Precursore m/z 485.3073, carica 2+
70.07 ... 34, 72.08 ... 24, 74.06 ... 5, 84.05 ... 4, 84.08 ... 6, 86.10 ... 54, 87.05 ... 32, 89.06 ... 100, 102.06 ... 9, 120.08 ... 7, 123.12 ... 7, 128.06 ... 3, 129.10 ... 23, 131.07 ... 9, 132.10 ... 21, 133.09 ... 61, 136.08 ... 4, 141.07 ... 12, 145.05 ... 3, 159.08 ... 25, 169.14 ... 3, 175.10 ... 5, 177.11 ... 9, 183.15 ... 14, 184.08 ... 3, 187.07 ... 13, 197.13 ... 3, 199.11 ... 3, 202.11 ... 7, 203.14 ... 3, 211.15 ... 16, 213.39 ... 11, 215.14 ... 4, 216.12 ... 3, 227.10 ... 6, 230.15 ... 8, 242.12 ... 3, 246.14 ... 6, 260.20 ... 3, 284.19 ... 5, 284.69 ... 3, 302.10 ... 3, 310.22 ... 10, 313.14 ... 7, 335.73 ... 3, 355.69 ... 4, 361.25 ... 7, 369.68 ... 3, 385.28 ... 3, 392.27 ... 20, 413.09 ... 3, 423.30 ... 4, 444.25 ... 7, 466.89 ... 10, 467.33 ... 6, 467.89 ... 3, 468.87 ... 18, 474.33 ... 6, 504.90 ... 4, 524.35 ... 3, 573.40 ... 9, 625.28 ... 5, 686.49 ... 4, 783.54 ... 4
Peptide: GEPLVITKI (0.99)
Monoisotopic mass: 968.5906 Da | Precursor mass error: +9.7 ppm | Intensity explained: 37% | Backbone bonds with an ion: 7 of 8 | Protein match: Protein Shroom2 (SHROOM2, Q13796) | Protein positions: 48-56 | Organism: Homo sapiens | Neutral mass: 968.600 Da
Fragment assignments: imm. L/I 86.10; imm. P 70.07; a2 159.08; imm. V 72.08; y1 132.10; y7^2+ 392.27; b2 187.07; int. PLV 310.22; imm. E 102.06; y5 573.40; y3 361.25; y4 474.33; imm. K-NH3 84.08; imm. T 74.06; y6 686.49; y7 783.54; imm. E-H2O 84.05; int. PLVI 423.30; y2 260.20; int. PLVIT 524.35

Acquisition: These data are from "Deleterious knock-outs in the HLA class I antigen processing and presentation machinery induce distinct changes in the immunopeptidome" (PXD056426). Source species: Homo sapiens. Conditions of this sample: strain: HAP1; material: cultured cells; extract: HLA class I immunopeptides (W6/32 immunoprecipitation). Sample preparation did not include digestion with a protease. Acquisition: HCD on Q Exactive HF.